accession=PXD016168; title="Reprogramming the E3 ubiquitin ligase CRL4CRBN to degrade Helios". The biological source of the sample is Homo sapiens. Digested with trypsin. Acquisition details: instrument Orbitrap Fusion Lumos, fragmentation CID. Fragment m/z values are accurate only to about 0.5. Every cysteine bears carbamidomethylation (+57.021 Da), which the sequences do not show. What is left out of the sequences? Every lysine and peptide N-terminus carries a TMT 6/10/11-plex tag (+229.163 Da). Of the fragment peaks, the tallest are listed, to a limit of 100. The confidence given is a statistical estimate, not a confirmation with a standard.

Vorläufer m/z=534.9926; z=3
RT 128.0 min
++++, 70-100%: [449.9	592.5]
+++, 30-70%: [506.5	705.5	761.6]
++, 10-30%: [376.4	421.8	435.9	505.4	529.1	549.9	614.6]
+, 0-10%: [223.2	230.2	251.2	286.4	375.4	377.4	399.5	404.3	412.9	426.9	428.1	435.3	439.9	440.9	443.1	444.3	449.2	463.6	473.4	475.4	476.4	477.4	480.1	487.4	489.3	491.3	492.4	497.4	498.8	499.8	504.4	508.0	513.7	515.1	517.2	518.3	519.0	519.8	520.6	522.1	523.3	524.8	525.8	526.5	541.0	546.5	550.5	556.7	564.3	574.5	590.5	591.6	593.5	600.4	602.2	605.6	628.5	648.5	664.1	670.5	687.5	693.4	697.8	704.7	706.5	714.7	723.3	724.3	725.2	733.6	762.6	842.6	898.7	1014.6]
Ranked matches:
1) TLFGLHLSQ(deam)K 99%
Precursor mass error: +0.8 ppm; Bonds covered: 7 of 9; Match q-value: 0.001; Protein: Bifunctional purine biosynthesis protein ATIC (ATIC, P31939); Location: 380-389; Stretches of unproven order: T1-F3
Explained peaks:
ion	m/z
y1	376.4
y2	505.4
y3	592.5
y4	705.5
y5^2	421.8
b3	591.6
b4	648.5
b5	761.6
b6	898.7
b6^2	449.9
b7^2	506.5
b8^2	549.9
b9^2	614.6
y4-18	687.5
y5-18^2	412.9
b6-18^2	440.9
b8-18^2	541.0
b9-18^2	605.6
precursor-18^3	529.1
y1 13C	377.4
y3 13C	593.5
y4 13C	706.5
b5 13C	762.6